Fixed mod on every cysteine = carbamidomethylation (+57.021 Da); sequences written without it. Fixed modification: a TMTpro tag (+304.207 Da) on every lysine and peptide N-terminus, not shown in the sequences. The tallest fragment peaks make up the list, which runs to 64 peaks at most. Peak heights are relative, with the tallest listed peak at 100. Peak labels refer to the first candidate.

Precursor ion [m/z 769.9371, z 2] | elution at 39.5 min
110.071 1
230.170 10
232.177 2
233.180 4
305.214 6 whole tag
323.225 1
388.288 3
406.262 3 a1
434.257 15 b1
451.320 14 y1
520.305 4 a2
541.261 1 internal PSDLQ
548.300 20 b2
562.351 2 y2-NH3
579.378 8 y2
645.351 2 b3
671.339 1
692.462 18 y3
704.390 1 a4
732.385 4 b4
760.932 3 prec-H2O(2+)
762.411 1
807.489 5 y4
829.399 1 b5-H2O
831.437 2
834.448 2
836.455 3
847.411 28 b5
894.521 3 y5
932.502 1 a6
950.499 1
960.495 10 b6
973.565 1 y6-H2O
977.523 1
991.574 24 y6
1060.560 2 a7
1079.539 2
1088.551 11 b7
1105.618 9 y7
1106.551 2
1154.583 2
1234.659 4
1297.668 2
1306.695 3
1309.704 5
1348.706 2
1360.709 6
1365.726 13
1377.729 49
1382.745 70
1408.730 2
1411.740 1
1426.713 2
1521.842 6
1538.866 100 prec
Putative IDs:
1. ENPSDLQK (0.99)
Elemental formula: C54[13C]14H113N13[15N]4O22 | Monoisotopic mass: 1537.8597 Da | Cleavages seen: 7 of 7 | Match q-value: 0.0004 | Neutral mass: 1537.860 Da

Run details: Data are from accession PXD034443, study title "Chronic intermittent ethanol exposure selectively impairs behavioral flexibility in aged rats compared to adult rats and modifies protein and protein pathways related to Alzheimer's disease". Sample species: Rattus norvegicus. Sample details: material: hippocampus; time: young adult (8 weeks old at start); tmt mix: ethanol gavage and water gavage rats; fraction: 18. The sample was digested using trypsin. Measured on Q Exactive HF.